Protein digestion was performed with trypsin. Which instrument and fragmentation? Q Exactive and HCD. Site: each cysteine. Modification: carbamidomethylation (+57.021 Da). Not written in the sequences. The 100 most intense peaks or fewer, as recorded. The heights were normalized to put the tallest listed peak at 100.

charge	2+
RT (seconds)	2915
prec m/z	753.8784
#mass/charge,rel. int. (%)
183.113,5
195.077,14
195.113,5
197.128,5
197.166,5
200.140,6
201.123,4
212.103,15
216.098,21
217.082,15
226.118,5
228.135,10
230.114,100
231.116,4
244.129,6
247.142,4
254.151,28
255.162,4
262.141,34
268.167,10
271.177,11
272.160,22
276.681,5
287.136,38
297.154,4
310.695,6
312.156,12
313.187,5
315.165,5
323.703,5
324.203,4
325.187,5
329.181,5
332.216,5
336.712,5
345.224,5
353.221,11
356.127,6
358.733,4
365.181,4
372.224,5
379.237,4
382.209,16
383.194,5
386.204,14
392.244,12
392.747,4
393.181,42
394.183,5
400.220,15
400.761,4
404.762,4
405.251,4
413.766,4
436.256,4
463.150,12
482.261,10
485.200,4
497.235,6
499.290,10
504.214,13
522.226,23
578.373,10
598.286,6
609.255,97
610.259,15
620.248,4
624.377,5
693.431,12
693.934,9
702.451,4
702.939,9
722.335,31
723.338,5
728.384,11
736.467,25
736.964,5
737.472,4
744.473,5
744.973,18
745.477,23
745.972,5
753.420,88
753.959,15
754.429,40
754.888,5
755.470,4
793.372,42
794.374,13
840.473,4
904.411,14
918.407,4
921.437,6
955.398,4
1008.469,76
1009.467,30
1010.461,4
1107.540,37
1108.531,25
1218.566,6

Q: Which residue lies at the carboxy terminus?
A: That is lysine (K).

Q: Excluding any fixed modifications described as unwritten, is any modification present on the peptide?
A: The answer is no.

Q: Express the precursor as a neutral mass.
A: 1505.742 Da, found by subtracting 1.00728 from the m/z and multiplying the difference by 2.

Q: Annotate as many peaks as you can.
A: {"262.141": "y2", "393.181": "y3", "522.226": "y4", "609.255": "y5", "722.335": "y6", "793.372": "y7", "921.437": "y8", "1008.469": "y9", "1107.540": "y10", "272.160": "b3", "400.220": "b4", "499.290": "b5", "244.129": "y2-H2O", "504.214": "y4-H2O", "904.411": "y8-NH3", "1218.566": "y11-NH3", "254.151": "b3-H2O", "382.209": "b4-H2O", "383.194": "b4-NH3", "482.261": "b5-NH3", "372.224": "a4", "183.113": "internal-IS-H2O", "200.140": "internal-QV-CO", "201.123": "internal-IS", "212.103": "internal-TQ-H2O", "216.098": "internal-SQ", "217.082": "internal-SE", "228.135": "internal-QV", "230.114": "internal-TQ", "287.136": "internal-SQA", "297.154": "internal-QVS-H2O", "313.187": "internal-QAI", "315.165": "internal-QVS", "329.181": "internal-TQV", "386.204": "internal-VSQA", "463.150": "internal-SEMD", "231.116": "internal-TQ+i", "394.183": "y3+i", "610.259": "y5+i", "723.338": "y6+i", "794.374": "y7+i", "1009.467": "y9+i"}

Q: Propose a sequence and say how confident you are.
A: GITQVSQAISEMDK, confident

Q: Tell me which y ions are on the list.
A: y2, y3, y4, y5, y6, y7, y8, y9 and y10.